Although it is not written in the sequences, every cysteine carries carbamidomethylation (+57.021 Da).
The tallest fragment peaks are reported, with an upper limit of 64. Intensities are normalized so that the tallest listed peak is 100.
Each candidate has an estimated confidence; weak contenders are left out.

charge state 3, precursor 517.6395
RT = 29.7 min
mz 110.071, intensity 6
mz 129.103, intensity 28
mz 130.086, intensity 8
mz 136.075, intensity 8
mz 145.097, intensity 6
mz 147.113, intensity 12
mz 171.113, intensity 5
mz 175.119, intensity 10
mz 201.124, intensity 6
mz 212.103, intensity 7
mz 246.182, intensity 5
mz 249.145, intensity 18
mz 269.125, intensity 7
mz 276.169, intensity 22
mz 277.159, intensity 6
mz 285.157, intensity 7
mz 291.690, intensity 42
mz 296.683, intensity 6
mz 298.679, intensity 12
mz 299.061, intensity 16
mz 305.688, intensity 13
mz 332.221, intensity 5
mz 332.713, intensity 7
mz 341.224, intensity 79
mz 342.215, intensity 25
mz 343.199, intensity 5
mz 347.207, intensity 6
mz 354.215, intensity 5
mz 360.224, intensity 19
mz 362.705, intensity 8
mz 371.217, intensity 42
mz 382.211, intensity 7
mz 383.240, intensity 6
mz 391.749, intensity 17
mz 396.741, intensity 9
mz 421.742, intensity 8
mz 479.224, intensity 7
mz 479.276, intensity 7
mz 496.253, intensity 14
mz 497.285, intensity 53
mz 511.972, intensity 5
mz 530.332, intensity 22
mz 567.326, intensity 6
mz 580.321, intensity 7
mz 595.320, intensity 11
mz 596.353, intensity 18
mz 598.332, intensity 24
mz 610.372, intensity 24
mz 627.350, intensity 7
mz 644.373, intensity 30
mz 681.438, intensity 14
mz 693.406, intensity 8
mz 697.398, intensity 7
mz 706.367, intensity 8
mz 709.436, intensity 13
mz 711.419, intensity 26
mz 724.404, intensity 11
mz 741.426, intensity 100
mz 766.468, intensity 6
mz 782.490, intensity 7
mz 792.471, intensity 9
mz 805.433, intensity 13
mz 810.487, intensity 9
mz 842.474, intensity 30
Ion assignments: y7 = 741.426, b4 = 497.285, y7++ = 371.217, y6 = 644.373, y8 = 842.474, y1-H2O = 129.103, y3-H2O = 342.215, b5 = 610.372, y5 = 530.332, y3 = 360.224, b11++ = 596.353, b4++ = 249.145, int(PNGLN) = 496.253, a6 = 681.438, b5++ = 305.688, b6 = 709.436, y1 = 147.113, int(PNGLNV) = 595.320, y7-NH3 = 724.404, b7-H2O++ = 396.741, b7-H2O = 792.471, b7 = 810.487, y1-NH3 = 130.086, y8++ = 421.742, y7-NH3++ = 362.705, int(PNG) = 269.125, int(PN) = 212.103, int(NGL) = 285.157, y6-NH3 = 627.350, a7 = 782.490, b4-H2O = 479.276, int(PNGL) = 382.211, int(VT) = 201.124, b5-H2O++ = 296.683, int(GL) = 171.113, y2 = 246.182, y3-NH3 = 343.199
Proposed sequence: RKPDIVTPNGLNVK, probability 0.99
PTMs: none
Share of listed intensity explained: 63%
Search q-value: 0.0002

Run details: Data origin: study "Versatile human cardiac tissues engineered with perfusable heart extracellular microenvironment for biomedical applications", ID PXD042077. Source species: Sus scrofa domesticus. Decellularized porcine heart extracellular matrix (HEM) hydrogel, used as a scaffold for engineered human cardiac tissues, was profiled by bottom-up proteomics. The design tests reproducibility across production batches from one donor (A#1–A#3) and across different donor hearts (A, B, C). Recorded for this sample: material: decellularized heart extracellular matrix hydrogel. Peptides were generated by digestion with trypsin. The spectra come from Q Exactive HF, and fragmentation was by HCD.